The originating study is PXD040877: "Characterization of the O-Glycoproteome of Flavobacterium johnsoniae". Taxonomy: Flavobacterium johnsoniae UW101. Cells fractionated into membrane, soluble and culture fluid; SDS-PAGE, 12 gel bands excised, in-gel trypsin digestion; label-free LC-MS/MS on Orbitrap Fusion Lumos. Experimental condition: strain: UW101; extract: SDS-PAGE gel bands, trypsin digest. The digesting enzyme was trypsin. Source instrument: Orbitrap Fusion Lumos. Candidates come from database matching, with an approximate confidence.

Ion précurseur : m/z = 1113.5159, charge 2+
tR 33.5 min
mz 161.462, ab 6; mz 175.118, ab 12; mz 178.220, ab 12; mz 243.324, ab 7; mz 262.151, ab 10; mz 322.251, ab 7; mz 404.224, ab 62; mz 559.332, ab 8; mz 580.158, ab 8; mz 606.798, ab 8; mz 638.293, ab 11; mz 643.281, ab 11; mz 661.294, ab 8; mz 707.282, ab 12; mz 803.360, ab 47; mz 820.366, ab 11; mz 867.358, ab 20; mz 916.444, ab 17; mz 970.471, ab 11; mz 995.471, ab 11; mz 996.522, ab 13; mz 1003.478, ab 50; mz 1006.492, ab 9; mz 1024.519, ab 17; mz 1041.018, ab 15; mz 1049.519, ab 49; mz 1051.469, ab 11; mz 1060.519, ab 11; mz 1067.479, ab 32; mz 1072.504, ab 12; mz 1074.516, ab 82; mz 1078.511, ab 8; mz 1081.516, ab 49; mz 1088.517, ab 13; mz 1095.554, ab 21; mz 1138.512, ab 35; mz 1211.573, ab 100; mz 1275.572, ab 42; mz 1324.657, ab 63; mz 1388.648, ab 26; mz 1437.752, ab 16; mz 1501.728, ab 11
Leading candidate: ATGGGM(ox)SFILHASIGGSM(ox)DAASR (confidence 0.90)
Modified residues: oxidation on M6 and oxidation on M18 | Molecular formula: C91H148N28O33S2 | Error: -1.5 ppm | Cleavages seen: 9 of 22 | Protein match: RagB/SusD domain protein (Fjoh_1406, A5FK32) | Position in protein: 313-335 | Species: Flavobacterium johnsoniae | Neutral mass: 2225.017 Da
Fragment annotation: 175.118 -> y1+, 262.151 -> y2+, 404.224 -> y4+, 867.358 -> y9+, 1067.479 -> y11+, 1138.512 -> y12+, 1275.572 -> y13+, 638.293 -> y13++, 1388.648 -> y14+, 1501.728 -> y15+, 1088.517 -> b11+, 803.360 -> y9-CH4SO+, 916.444 -> y10-CH4SO+, 1003.478 -> y11-CH4SO+, 1074.516 -> y12-CH4SO+, 1211.573 -> y13-CH4SO+, 1324.657 -> y14-CH4SO+, 661.294 -> b8-CH4SO+, 707.282 -> b8-H2O+, 820.366 -> b9-H2O+, 1024.519 -> b11-CH4SO+, 1095.554 -> b12-CH4SO+, 1060.519 -> a11+, 1081.516 -> prec-CH4SO++